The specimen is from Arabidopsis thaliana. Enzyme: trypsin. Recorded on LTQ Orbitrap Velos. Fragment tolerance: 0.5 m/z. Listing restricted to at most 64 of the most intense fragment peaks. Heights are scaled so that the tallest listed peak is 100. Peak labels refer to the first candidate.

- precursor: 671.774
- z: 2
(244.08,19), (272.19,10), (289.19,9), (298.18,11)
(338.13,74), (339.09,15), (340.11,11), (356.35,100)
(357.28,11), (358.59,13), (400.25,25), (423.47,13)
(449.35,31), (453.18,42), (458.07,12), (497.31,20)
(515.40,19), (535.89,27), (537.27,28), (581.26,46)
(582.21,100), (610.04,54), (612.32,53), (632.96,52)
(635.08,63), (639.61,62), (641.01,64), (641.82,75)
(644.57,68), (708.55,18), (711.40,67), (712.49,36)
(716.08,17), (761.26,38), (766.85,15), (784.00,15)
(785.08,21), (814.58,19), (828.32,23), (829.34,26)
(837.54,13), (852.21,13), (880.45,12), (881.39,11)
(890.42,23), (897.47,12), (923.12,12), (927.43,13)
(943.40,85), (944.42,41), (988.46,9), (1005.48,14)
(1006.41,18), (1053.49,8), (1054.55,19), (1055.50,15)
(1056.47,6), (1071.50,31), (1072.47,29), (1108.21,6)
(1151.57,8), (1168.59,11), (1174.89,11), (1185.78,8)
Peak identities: 244.08 -> a2, 272.19 -> b2, 338.13 -> y2, 400.25 -> b3, 453.18 -> y3, 582.21 -> y4, 761.26 -> b6, 828.32 -> y6, 890.42 -> b7, 943.40 -> y7, 944.42 -> y7 isotope, 1005.48 -> b8, 1071.50 -> y8, 1151.57 -> b9-NH3
Best candidate: (+26)-NMQDM(ox)VEDYR
ID confidence: 0.90
Lower-ranked matches: -
PTMs: an acetaldehyde adduct on the N-terminus and oxidation on M5 | Explained intensity: 29% | Backbone bonds with an ion: 6 of 9 | Order not shown by the fragments: N1-M2, M5-V6, Y9-R10